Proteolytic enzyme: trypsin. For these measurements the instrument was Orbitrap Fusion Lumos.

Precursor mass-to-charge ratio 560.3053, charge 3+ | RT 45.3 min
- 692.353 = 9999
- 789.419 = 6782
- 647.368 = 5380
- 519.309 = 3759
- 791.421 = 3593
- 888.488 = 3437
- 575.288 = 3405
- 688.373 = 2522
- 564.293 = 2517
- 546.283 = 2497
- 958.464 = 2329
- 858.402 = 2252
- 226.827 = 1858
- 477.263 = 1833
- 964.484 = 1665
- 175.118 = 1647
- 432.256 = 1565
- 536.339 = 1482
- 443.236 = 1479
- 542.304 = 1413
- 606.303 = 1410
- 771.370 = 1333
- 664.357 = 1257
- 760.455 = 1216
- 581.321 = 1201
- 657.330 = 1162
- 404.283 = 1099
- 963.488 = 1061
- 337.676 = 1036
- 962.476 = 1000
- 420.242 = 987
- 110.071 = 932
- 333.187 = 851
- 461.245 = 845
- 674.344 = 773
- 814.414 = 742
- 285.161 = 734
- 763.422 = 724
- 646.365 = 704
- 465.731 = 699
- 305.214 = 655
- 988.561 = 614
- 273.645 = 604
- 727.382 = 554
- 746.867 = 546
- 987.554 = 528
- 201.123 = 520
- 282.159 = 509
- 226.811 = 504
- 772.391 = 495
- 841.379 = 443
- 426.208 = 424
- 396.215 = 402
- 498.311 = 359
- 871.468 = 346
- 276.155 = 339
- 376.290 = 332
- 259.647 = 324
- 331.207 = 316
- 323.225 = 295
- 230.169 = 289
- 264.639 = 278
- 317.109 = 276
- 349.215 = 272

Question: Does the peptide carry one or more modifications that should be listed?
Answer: Yes, modified as follows: a TMTpro tag on the N-terminus.

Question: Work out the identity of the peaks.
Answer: 175.118 y_1 +R, 333.187 y_3 +GT, 461.245 y_4 +Q, 575.288 y_5 +N, 688.373 y_6 +L, 789.419 y_7 +T, 888.488 y_8 +V, 987.554 y_9 +V, 420.242 b_1 +[TMTpro]-D, 477.263 b_2 +G, 564.293 b_3 +S, 692.353 b_4 +Q, 791.421 b_5 +V, 443.236 y_4-H2O, 772.391 y_7-NH3, 871.468 y_8-NH3, 546.283 b_3-H2O, 674.344 b_4-H2O, 664.357 a_4, 763.422 a_5, 201.123 internal-VT, 305.214 cleaved tag, 988.561 y_9 M+1

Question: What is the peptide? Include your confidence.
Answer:
1. [TMTpro]-DGSQVVTLNQGTR	99%

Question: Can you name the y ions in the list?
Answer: y1, y3, y4, y5, y6, y7, y8 and y9.

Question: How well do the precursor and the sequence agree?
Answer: Theoretical m/z = 560.3063, thus error = -1.8 ppm.